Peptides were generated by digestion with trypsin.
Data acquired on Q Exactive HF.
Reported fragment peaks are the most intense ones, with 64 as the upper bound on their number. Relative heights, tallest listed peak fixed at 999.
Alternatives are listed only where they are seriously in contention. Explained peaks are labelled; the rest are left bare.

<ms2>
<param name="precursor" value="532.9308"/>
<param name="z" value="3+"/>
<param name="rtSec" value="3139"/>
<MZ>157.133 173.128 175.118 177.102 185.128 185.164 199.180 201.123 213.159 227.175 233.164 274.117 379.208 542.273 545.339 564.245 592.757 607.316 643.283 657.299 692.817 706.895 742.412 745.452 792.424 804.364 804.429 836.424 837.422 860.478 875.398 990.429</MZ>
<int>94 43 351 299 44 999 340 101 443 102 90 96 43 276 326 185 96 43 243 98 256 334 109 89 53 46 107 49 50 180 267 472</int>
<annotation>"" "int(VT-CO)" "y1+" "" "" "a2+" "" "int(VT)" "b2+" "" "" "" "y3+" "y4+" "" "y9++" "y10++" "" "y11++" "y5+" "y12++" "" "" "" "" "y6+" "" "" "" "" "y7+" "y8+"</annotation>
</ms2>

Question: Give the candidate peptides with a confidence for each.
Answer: VLVTGHDAFN[Deamidated]YFGR
Estimated confidence: near certain, 99%